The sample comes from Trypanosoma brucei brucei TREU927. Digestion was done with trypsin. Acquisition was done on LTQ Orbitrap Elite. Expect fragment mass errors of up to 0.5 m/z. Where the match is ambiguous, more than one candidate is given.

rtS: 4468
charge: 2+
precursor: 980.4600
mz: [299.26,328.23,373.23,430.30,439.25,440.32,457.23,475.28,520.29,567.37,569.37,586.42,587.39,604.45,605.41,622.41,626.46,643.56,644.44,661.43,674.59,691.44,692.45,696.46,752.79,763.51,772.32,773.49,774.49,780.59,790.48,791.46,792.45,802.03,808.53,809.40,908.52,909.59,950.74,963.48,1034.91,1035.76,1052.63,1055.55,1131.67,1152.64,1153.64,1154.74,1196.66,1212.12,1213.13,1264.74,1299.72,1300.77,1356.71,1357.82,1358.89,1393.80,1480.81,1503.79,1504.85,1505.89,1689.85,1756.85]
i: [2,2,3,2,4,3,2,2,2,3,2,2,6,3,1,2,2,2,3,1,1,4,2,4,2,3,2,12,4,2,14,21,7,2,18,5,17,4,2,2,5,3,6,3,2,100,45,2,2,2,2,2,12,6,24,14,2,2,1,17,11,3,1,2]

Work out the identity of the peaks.
y5: 567.37
y6 +E: 696.46
y8 +PD: 908.52
y9 +F: 1055.55
y10 +P: 1152.64
y11 +F: 1299.72
y12 +G: 1356.71
y13 +F: 1503.79
y14++ +V: 802.03
b5: 457.23
b6 +F: 604.45
b7 +G: 661.43
b8 +F: 808.53
b10 +PF: 1052.63
b12 +PD: 1264.74
b13 +E: 1393.80
b14 +S: 1480.81
b16 +FE: 1756.85
b5-H2O: 439.25
b6-H2O: 586.42
b6-NH3: 587.39
b7-H2O: 643.56
b7-NH3: 644.44
b8-H2O: 790.48
b8-NH3: 791.46
b11-H2O: 1131.67
b8-NH3 13C: 792.45
b8 13C: 809.40
y8 13C: 909.59
y10 13C: 1153.64
y11 13C: 1300.77
y12 13C: 1357.82
y13 13C: 1504.85

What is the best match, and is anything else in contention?
GNVSVFGFPFPDESFEGK, 0.99